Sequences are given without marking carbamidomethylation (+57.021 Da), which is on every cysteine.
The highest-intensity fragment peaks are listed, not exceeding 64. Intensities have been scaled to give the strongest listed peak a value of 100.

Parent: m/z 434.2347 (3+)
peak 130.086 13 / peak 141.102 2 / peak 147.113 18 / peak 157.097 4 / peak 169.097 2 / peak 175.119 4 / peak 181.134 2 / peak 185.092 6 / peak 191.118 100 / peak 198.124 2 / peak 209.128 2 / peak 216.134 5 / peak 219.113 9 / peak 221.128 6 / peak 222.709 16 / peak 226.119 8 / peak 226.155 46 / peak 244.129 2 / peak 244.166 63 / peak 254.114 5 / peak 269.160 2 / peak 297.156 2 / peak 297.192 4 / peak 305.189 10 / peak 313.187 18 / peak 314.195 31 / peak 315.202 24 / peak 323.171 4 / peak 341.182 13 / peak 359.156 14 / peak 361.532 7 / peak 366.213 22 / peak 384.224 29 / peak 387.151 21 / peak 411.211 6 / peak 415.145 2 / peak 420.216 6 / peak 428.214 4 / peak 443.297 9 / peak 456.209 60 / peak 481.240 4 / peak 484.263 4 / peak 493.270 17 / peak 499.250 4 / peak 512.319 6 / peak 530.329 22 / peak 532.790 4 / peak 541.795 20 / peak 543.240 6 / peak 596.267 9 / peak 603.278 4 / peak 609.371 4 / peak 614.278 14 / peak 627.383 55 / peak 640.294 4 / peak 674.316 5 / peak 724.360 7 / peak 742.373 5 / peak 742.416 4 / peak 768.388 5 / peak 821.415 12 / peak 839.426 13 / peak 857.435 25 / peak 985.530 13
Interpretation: AFPKDDPSKAPK
Estimated confidence: 99%
PTMs: none
Calculated mass: 1299.6823 Da
Share of listed intensity explained: 80%
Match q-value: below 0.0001
Source protein: 60S ribosomal protein L3 (KK1_027637, A0A151S761)
Location: 31-42
Organism: Cajanus cajan
Order not shown by the fragments: A1-F2
Matched peaks:
- y1-17, 130.086
- int AP-28, 141.102
- y1, 147.113
- int PS-28, 157.097
- int AP, 169.097
- int PS, 185.092
- a2, 191.118
- int SK-18, 198.124
- int SK, 216.134
- b2, 219.113
- y2-18, 226.155
- int KD, 244.129
- y2, 244.166
- y3-18, 297.192
- y6-18(2+), 305.189
- int PSK, 313.187
- y6(2+), 314.195
- y3, 315.202
- int PKD, 341.182
- int KDD, 359.156
- y10(3+), 361.532
- int PSKA, 384.224
- int DDPS, 415.145
- y8-18(2+), 420.216
- int DPSK, 428.214
- y4, 443.297
- int PKDD, 456.209
- y9-18(2+), 484.263
- y9(2+), 493.270
- y5-18, 512.319
- y5, 530.329
- y10-18(2+), 532.790
- y10(2+), 541.795
- y6-18, 609.371
- y6, 627.383
- int PKDDPS, 640.294
- b6, 674.316
- y7, 742.416
- y8-18, 839.426
- y8, 857.435
- y9, 985.530

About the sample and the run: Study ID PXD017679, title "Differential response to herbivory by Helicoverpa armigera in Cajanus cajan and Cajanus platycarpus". The biological source of the sample is Cajanus cajan. Experimental condition: material: leaf. Digestion protease: trypsin. MS/MS acquired on Q Exactive HF.